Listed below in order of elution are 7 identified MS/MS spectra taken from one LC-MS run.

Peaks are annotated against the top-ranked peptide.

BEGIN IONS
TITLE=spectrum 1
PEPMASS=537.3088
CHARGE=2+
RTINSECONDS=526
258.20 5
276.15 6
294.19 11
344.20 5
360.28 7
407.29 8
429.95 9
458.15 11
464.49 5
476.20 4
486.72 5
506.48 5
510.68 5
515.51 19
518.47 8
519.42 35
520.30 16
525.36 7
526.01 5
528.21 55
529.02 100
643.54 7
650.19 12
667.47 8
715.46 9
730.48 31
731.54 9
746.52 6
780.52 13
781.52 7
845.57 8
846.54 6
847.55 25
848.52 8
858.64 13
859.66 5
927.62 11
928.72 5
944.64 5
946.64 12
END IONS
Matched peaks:
mz,ion
294.19,y2
344.20,b3
407.29,y3
429.95,y7^2
506.48,y4
528.21,p-18^2
643.54,y5
667.47,b6
730.48,y6
731.54,y6 M+1
780.52,b7
781.52,b7 M+1
858.64,y7
859.66,y7 M+1
927.62,b8
928.72,b8 M+1
Putative IDs:
1. TNKSHVIFK (prob. 99%)

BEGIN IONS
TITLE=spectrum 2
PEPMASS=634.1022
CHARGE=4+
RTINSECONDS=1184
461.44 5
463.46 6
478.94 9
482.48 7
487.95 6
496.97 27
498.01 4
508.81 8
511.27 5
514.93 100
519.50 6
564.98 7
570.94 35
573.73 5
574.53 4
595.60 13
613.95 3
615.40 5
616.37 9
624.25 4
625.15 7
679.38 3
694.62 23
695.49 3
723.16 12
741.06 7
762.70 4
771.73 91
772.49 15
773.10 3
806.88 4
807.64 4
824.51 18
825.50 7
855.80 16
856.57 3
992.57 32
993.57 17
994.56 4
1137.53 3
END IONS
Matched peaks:
mz,ion
461.44,b11^2
496.97,b12^2
508.81,y16-18^3
514.93,y16^3
570.94,y18^3
573.73,b14^2
595.60,y12^2
694.62,y14^2
723.16,y15^2
771.73,y16^2
824.51,b10
855.80,y18^2
992.57,b12
Putative IDs:
1. GKGAPSTGPAPAPGPTPVPASVPRPAAK (prob. 90%)

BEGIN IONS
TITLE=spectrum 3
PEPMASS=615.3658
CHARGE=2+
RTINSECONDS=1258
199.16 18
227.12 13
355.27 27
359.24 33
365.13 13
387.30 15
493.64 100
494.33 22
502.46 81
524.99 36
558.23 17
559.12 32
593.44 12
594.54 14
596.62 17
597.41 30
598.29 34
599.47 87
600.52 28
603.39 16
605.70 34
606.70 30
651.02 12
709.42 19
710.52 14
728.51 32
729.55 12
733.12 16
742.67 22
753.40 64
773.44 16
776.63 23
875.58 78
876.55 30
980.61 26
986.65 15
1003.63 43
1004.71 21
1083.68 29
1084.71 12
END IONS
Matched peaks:
mz,ion
199.16,a2
227.12,b2
355.27,b3
502.46,y4 or b4
559.12,y9^2
599.47,y5
600.52,y5 M+1
603.39,a5
728.51,y6
729.55,y6 M+1
875.58,y7
876.55,y7 M+1
986.65,y8-17
1003.63,y8
1004.71,y8 M+1
1083.68,b9
1084.71,b9 M+1
Putative IDs:
1. LIQFEPQKVK (prob. 99%)

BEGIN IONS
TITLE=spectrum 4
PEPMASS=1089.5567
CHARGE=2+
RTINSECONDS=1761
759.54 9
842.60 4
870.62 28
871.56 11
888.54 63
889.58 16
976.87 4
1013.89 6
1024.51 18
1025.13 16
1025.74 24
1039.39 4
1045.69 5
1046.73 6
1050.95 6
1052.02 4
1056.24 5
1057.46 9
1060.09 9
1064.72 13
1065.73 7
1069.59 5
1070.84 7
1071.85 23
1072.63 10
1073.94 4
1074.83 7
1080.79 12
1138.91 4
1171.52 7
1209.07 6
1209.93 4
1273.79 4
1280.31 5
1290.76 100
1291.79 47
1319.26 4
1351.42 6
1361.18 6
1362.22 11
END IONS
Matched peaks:
mz,ion
870.62,b7-18
888.54,b7
889.58,b7 M+1
1025.13,y18^2
1046.73,a8
1057.46,b8-17
1080.79,p-18^2
1290.76,y12
1291.79,y12 M+1
Putative IDs:
1. EYRKPVDWGAASPAIQSFR (prob. 90%)

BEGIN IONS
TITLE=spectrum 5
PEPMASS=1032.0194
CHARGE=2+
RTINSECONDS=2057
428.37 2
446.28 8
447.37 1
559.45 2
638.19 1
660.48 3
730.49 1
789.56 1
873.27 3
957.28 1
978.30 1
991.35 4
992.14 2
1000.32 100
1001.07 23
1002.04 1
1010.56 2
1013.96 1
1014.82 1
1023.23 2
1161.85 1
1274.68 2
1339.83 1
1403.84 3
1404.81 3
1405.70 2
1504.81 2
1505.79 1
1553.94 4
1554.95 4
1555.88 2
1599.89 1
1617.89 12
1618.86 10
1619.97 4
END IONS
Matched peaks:
mz,ion
446.28,y4
447.37,y4 M+1
559.45,y5
660.48,y6
789.56,y7
873.27,y15^2
1274.68,b10
1403.84,b11
1404.81,b11 M+1
1504.81,b12
1505.79,b12 M+1
1599.89,b13-18
1617.89,b13
1618.86,b13 M+1
Putative IDs:
1. [+42.0106]-M[+15.9949]ETQTVQRELETLPTTK (prob. 90%)

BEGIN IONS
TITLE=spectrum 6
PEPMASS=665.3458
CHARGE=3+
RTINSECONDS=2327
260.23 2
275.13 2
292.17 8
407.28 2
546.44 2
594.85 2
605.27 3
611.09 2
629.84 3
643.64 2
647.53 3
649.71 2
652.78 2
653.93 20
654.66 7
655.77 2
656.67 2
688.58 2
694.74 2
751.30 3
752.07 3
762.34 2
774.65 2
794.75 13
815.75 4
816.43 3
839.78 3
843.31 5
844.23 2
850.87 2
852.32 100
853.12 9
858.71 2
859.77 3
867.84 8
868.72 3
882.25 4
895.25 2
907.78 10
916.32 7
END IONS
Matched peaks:
mz,ion
260.23,y2
292.17,b2
643.64,y10^2
794.75,y13^2 or b13-18^2
852.32,y14^2
867.84,b14^2
895.25,b7
907.78,y15-17^2
Putative IDs:
1. YQDSSQWLQIDLKEIK (prob. 99%)

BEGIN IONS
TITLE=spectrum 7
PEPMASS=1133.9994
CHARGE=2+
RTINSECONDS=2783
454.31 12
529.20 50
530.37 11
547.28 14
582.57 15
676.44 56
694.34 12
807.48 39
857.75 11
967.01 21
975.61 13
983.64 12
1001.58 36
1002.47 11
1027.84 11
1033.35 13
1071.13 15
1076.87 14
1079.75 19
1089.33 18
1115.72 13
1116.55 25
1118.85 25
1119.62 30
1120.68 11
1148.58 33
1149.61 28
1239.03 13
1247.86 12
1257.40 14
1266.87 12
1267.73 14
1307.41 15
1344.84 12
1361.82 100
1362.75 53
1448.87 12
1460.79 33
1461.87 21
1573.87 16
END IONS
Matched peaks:
mz,ion
454.31,y3
529.20,b4-18
530.37,b4-18 M+1
547.28,b4
582.57,y4
676.44,b5-18
694.34,b5
807.48,b6
975.61,y16^2
1001.58,y8
1033.35,y17^2
1119.62,b9
1120.68,b9 M+1
1148.58,y9
1149.61,y9 M+1
1247.86,y10
1361.82,y11
1362.75,y11 M+1
1460.79,y12
1461.87,y12 M+1
1573.87,y13
Putative IDs:
1. [+42.0106]-C[+57.0215]DQTFLVNVFGSC[+57.0215]DKC[+57.0215]FK (prob. 99%)

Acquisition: The material is from Mus musculus. Cleaved with trypsin. Which instrument? LTQ Orbitrap Velos. Fragment m/z values are accurate only to about 0.5.